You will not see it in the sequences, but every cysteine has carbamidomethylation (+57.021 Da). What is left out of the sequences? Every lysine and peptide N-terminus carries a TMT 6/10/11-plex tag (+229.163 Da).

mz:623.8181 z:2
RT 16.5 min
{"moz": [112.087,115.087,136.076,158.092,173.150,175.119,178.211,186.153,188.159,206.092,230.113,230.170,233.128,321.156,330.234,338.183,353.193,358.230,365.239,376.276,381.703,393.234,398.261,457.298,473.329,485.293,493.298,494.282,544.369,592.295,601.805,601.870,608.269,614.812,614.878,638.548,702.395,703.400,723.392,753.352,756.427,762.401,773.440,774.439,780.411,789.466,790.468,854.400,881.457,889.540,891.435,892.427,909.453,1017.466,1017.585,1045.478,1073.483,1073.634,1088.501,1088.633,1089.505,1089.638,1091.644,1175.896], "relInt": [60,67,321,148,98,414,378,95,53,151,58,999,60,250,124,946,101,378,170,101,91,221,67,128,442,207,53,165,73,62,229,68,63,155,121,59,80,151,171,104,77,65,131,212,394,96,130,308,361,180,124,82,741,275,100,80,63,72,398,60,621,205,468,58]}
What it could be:
1. YTQTGEYR: very strong
Modified residues: only the fixed ones | Calculated mass: 1245.6193 Da | Precursor error: +1.9 ppm | Share of listed intensity explained: 48% | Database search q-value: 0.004 | From protein: CD44 antigen (CD44, A0ABI7YNP0) | Residues: 155-162 | Order not fixed by the main ion series: Q3-T4
Annotation: Imm-R-NH3 = 112.087; Imm-Y = 136.076; y1-NH3 = 158.092; y1 = 175.119; tag ion = 230.170; y2-NH3 = 321.156; y2 = 338.183; a1 = 365.239; b1 = 393.234; b2 = 494.282; y5-NH3 = 608.269; prec-H2O^2 = 614.812; b4 = 723.392; y6 = 753.352; b5-H2O = 762.401; b5 = 780.411; y7 = 854.400; a6 = 881.457; b6-H2O = 891.435; b6-NH3 = 892.427; b6 = 909.453

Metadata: Origin (species): Felis catus. Proteins were proteolysed with trypsin. Measurements were performed with Orbitrap Fusion Lumos as the instrument.